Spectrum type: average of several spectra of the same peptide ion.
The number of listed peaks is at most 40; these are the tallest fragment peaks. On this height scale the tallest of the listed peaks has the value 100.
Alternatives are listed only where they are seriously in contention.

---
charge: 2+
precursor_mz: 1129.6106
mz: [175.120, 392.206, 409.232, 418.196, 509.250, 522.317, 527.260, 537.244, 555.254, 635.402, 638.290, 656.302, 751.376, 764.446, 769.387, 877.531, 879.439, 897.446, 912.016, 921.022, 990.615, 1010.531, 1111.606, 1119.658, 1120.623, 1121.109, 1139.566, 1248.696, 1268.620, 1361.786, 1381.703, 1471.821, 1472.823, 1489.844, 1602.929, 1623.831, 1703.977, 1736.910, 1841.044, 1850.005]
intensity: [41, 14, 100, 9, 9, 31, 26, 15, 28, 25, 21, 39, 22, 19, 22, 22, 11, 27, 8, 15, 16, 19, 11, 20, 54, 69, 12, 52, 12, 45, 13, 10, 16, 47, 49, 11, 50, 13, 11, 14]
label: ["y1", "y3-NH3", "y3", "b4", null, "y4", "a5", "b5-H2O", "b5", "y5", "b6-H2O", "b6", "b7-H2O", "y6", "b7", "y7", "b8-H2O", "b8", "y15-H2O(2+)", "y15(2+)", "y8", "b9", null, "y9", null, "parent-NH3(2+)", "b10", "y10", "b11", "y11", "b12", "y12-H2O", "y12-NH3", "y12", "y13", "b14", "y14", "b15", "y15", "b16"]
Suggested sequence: TTNTHTLQIEEILELLPHR
Confidence: 0.99
Modifications: none
Molecular formula: C99H164N28O32
Explained intensity: 93%
Protein: 3-hydroxyacyl-[acyl-carrier-protein] dehydratase FabZ (fabZ, P0A6Q6)
Position in protein: 2-20
Organism: Escherichia coli
Order not fixed by the main ion series: T1-T4, P17-H18

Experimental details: The sample is from Escherichia coli. Ions fragmented via HCD.